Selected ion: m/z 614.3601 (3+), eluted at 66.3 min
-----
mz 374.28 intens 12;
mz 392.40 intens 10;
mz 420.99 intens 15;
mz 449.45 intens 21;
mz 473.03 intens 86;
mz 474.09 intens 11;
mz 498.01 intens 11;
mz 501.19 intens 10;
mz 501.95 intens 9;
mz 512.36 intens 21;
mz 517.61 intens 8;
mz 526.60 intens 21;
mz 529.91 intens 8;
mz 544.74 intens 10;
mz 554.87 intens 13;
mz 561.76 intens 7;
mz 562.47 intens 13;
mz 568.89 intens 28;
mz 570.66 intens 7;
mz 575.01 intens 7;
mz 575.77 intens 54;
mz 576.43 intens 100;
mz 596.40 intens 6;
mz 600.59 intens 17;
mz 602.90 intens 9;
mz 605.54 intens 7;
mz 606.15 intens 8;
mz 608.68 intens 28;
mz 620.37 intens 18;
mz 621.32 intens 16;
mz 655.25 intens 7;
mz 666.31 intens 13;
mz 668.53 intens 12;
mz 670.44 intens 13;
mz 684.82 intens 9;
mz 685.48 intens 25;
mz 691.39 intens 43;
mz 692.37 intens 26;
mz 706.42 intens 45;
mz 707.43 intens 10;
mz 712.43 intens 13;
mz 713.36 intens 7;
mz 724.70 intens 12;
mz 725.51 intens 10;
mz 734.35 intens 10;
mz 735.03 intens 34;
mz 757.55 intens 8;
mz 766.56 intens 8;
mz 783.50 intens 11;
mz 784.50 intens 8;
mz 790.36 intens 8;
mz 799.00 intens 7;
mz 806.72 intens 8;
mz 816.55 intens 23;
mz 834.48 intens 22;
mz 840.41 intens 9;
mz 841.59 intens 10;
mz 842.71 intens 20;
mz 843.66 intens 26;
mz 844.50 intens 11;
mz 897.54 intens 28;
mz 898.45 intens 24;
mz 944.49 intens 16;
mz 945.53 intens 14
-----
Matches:
- [TMT6plex]-QLLGAAGGPGVAFVQAR	99%
Mods: a TMT 6/10/11-plex tag on the N-terminus
Molecular formula: C80[13C]4H138N23[15N]O22
Theoretical neutral mass: 1840.0522 Da
Error: +3.4 ppm
Bonds covered: 10 of 16
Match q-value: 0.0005
Species: Mus musculus
Residues whose order the peaks leave open: Q1-A5, Q15-R17
Ions assigned: y9²⁺ = 473.03, b11²⁺ = 575.77, y6 = 691.39, b8 = 897.54, parent-H2O³⁺ = 608.68, b8²⁺ = 449.45, b10²⁺ = 526.60, y5 = 620.37, y9 = 944.49, b5 = 712.43, y3 = 374.28, b6 = 783.50, b9²⁺ = 498.01, y10²⁺ = 501.19, b13²⁺ = 684.82, b7 = 840.41, b6-NH3 = 766.56, y7 = 790.36, y11²⁺ = 529.91, b5 iso1 = 713.36

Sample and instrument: The specimen is from Mus musculus. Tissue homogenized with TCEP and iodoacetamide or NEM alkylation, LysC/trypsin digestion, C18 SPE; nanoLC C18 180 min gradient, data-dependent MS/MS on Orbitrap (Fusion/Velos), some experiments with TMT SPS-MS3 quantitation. Proteins were digested with trypsin. For these measurements the instrument was LTQ Orbitrap Velos and fragmentation was done by CID. Fragments were measured at unit resolution, so match them within 0.5 m/z.